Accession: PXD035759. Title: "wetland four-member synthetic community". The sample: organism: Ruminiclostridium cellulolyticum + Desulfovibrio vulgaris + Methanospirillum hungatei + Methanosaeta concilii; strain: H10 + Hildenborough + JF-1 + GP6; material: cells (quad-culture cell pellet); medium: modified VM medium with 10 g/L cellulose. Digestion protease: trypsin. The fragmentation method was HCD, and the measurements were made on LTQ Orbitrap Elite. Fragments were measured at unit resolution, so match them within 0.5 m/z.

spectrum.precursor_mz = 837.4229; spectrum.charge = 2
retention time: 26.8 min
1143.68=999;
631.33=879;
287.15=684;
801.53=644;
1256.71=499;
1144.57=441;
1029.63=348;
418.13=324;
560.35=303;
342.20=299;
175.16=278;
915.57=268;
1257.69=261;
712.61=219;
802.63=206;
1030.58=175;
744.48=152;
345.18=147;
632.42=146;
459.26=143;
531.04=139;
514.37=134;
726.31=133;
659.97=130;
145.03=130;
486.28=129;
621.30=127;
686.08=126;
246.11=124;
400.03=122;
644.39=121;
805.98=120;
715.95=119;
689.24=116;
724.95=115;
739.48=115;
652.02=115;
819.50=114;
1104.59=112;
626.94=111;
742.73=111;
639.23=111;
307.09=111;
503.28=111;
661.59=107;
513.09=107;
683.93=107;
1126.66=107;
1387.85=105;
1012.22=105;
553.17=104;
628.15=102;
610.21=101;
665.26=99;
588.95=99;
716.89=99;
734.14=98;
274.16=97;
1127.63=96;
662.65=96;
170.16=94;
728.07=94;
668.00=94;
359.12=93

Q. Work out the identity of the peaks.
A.
ion	m/z
y1	175.16
y2	274.16
y3	345.18
y4	459.26
y5	560.35
y6	631.33
y7	744.48
y8	801.53
y9	915.57
y10	1029.63
y11	1143.68
y12	1256.71
y13	1387.85
b3	287.15
b4	418.13
b5-NH3	514.37
a5	503.28
y6 13C	632.42
y8 13C	802.63
y10 13C	1030.58
y11 13C	1144.57
y12 13C	1257.69

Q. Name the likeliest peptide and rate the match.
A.
- TANMLNNNGIATNAVR - high, 99%

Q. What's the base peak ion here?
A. m/z 1143.68 is identified as y11, representing the last 11 residues (NNNGIATNAVR), charge 1+.

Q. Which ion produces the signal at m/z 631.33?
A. Identity of m/z 631.33: y6 - the last 6 residues (ATNAVR), charge 1+.

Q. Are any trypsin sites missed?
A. It has none.

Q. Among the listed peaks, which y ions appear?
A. y1, y2, y3, y4, y5, y6, y7, y8, y9, y10, y11, y12 and y13.